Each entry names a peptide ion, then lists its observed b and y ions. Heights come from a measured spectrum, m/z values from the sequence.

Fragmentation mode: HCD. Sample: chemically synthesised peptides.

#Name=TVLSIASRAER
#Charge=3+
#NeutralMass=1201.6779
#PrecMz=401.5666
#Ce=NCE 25
m/e;Intensity;label
175.119;20;y1
201.123;90;b2
401.239;20;b4
401.730;30;y7^2+
445.246;170;y8^2+
501.788;999;y9^2+
551.322;40;y10^2+

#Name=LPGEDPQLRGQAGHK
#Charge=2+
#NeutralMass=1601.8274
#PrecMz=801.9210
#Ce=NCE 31
m/e;Intensity;label
147.113;70;y1
211.144;60;b2
268.166;30;b3
284.172;120;y2
341.193;90;y3
412.230;60;y4
512.235;589;b5
546.307;919;y10^2+
597.310;60;y6
603.821;120;y11^2+
660.339;40;b13^2+
668.342;40;y12^2+
696.853;210;y13^2+
728.868;320;b14^2+
745.379;999;y14^2+
753.411;50;y7
866.495;30;y8
1006.532;40;b9
1091.607;839;y10
1191.612;50;b11
1206.634;120;y11
1262.649;60;b12
1319.670;140;b13
1335.676;20;y12
1392.698;140;y13

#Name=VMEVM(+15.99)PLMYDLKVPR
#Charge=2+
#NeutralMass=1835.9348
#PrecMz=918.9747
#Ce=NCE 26
m/e;Intensity;label
231.116;333;b2
272.172;666;y2
360.159;999;b3
371.240;333;y3
459.227;999;b4
612.419;333;y5
689.865;833;y11^2+
739.399;333;y12^2+
803.920;500;y13^2+
869.440;166;y14^2+
1231.687;500;y10
1378.722;333;y11